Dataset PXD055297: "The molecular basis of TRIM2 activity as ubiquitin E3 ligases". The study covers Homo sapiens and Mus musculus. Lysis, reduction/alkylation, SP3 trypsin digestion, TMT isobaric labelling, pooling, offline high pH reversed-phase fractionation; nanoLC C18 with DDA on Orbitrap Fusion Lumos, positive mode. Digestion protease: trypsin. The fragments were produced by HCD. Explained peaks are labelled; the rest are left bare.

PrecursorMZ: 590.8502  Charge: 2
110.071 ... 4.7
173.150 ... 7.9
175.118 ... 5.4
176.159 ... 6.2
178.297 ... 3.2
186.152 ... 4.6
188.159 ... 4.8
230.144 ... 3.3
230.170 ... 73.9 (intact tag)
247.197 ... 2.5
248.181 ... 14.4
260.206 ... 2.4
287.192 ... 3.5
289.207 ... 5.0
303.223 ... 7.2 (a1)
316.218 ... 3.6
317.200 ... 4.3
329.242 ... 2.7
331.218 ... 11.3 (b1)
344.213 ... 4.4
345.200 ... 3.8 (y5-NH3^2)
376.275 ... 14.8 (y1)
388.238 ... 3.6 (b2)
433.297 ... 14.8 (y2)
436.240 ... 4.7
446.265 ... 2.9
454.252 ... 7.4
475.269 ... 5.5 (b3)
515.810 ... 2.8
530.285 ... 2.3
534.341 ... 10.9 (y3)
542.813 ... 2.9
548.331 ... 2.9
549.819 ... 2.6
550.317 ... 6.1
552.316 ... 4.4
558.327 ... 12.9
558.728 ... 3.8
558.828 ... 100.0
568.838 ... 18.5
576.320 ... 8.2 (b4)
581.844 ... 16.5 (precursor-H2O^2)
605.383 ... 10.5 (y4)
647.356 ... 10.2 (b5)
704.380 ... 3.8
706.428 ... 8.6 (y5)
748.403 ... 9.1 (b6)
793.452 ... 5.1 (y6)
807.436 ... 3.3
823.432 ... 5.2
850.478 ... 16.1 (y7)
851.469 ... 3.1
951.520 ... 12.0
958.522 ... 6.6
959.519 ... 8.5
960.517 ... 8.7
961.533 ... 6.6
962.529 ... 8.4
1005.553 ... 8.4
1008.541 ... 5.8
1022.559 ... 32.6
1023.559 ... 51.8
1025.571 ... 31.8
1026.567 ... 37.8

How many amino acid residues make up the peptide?
8 residues in total.

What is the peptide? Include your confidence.
* [+229.1629]-TGSTATGK[+229.1629] [99%]

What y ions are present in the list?
y1, y2, y3, y4, y5, y6 and y7.

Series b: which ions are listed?
b1, b2, b3, b4, b5 and b6.